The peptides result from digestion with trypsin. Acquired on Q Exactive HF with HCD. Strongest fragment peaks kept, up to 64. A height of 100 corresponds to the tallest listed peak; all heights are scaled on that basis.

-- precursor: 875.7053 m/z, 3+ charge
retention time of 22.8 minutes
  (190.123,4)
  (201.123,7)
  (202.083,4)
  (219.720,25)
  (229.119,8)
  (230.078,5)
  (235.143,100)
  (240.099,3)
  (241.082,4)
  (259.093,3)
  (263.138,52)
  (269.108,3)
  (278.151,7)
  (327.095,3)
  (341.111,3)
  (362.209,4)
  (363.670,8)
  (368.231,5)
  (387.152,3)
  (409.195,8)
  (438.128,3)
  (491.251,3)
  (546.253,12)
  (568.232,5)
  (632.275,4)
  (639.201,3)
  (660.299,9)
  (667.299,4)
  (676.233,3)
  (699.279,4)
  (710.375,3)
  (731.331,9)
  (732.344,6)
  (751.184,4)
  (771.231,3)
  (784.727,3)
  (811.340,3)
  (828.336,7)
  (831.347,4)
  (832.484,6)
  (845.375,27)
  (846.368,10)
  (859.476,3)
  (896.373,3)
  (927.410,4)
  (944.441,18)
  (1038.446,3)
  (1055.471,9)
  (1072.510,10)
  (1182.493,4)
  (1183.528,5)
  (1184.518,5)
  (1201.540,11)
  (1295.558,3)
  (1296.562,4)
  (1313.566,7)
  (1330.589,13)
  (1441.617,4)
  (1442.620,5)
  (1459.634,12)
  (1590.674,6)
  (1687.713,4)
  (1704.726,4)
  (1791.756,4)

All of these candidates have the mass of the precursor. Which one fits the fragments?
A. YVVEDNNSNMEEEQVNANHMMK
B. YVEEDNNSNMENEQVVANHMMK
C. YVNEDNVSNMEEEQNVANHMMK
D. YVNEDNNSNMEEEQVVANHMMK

Chosen: A (YVVEDNNSNMEEEQVNANHMMK).

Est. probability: 99%
Explained peaks: {"a2": 235.143, "b2": 263.138, "y7": 845.375, "y8": 944.441, "y11": 1330.589, "y4": 546.253, "y12": 1459.634, "y10": 1201.540, "y9": 1072.510, "y9-NH3": 1055.471, "y6": 731.331, "y5": 660.299, "y3": 409.195, "internal VE": 229.119, "y2": 278.151, "y7-NH3": 828.336, "y11-NH3": 1313.566, "internal VE-CO": 201.123, "y13": 1590.674, "internal DN": 230.078, "y12-NH3": 1442.620, "y10-NH3": 1184.518, "y10-H2O": 1183.528, "b3": 362.209, "y12-H2O": 1441.617, "y15": 1791.756, "y14": 1704.726, "internal EE-H2O": 241.082, "internal NS": 202.083, "y8-NH3": 927.410, "y14-NH3": 1687.713, "internal EE": 259.093, "y15++": 896.373, "b4": 491.251, "internal HM": 269.108, "internal EEQ": 387.152}